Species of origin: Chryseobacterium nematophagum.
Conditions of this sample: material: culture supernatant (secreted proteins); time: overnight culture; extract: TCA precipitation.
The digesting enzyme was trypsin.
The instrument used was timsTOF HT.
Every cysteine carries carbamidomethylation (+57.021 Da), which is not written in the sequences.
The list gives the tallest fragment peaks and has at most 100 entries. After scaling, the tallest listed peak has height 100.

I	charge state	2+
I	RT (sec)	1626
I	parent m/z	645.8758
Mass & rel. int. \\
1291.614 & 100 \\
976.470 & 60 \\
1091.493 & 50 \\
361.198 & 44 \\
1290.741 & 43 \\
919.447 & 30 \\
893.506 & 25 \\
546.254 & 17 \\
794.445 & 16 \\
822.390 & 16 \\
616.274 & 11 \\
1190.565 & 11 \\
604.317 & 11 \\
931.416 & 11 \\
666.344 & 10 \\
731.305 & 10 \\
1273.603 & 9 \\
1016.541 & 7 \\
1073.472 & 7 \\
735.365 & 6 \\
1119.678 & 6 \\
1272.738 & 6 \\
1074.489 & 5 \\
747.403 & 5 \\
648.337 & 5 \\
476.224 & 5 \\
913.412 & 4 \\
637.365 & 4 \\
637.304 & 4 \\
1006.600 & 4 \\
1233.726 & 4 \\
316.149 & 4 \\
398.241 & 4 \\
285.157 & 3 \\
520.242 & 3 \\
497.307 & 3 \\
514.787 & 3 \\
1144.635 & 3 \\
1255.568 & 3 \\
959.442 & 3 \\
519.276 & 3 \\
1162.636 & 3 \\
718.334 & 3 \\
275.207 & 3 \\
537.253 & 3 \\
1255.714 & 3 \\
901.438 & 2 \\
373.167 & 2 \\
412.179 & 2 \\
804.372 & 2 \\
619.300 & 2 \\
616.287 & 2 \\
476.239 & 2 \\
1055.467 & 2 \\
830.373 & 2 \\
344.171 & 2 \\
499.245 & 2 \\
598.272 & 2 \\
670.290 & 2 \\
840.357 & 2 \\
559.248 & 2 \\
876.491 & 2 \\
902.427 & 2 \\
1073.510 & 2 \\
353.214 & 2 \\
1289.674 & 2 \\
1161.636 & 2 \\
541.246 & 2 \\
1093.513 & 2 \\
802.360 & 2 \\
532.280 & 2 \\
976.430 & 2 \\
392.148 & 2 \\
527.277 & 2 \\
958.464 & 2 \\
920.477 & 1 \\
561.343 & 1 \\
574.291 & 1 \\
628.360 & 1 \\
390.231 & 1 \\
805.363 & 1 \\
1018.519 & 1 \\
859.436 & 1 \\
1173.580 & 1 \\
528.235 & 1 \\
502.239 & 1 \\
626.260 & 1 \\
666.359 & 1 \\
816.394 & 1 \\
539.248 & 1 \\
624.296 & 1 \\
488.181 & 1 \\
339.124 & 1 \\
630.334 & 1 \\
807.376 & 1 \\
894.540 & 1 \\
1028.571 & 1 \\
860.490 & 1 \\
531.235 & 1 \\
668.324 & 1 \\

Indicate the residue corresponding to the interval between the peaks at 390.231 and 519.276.
The step is 129.045; glutamate (E) has residue mass 129.043 and matches it.

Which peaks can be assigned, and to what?
275.207 y2
285.157 b3
390.231 y3
398.241 b4
497.307 b5
519.276 y4
637.365 precursor-NH3++
648.337 y5-H2O
666.344 y5
794.445 y6
876.491 y7-NH3
893.506 y7
1006.600 y8
1016.541 b9
1119.678 y9
1144.635 b10
1233.726 y10
1290.741 precursor

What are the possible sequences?
GNLIVKFEDKK
Certainty: 0.99

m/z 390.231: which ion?
mz=390.231; ion=y3; description=the last 3 residues (DKK), charge 1+